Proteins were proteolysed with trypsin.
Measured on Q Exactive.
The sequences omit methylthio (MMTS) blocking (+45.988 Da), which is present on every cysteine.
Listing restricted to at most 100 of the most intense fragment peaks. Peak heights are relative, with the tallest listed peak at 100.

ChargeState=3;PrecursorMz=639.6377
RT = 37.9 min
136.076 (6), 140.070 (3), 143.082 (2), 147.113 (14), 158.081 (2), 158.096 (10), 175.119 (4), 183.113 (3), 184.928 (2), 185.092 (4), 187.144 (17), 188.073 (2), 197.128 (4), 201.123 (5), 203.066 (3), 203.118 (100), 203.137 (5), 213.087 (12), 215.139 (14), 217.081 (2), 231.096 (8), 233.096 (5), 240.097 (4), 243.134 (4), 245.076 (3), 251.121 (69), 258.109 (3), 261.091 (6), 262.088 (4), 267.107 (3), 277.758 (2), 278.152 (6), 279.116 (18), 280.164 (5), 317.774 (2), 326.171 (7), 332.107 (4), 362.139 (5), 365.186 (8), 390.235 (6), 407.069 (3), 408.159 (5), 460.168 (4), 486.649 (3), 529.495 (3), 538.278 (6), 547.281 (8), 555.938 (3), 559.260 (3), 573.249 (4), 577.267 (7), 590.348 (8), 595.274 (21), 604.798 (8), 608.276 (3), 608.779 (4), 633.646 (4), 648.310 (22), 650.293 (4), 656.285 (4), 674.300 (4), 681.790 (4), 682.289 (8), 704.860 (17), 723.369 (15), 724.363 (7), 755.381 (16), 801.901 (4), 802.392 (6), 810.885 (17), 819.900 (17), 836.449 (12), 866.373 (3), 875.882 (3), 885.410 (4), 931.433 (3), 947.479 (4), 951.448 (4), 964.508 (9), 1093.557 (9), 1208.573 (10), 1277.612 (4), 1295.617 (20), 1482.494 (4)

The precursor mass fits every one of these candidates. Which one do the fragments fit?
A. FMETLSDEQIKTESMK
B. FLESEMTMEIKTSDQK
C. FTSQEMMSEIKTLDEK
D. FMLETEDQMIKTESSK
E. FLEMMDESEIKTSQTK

A. b and y ions matched in the spectrum: 19 for A, 2 for B, 2 for C, 7 for D and 2 for E.

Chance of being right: 99%
Peak labels:
m/z 147.113: y1
m/z 183.113: internal LS-H2O
m/z 187.144: internal TL-CO
m/z 197.128: internal TL-H2O
m/z 201.123: internal LS
m/z 203.066: internal SD
m/z 213.087: internal ET-H2O
m/z 215.139: internal TL
m/z 217.081: internal ES
m/z 231.096: internal ET
m/z 233.096: internal ME-CO
m/z 240.097: internal EQ-H2O
m/z 245.076: internal DE
m/z 251.121: a2
m/z 258.109: internal EQ
m/z 261.091: internal ME
m/z 278.152: y2
m/z 279.116: b2
m/z 332.107: internal SDE
m/z 362.139: internal MET
m/z 365.186: y3
m/z 408.159: b3
m/z 460.168: internal SDEQ
m/z 538.278: y9-H2O++
m/z 547.281: y9++
m/z 577.267: y5-H2O
m/z 595.274: y5
m/z 604.798: y10++
m/z 648.310: y11++
m/z 704.860: y12++
m/z 723.369: y6
m/z 755.381: y13++
m/z 810.885: y14-H2O++
m/z 819.900: y14++
m/z 836.449: y7
m/z 885.410: y15++
m/z 947.479: y8-NH3
m/z 964.508: y8
m/z 1093.557: y9
m/z 1208.573: y10
m/z 1277.612: y11-H2O
m/z 1295.617: y11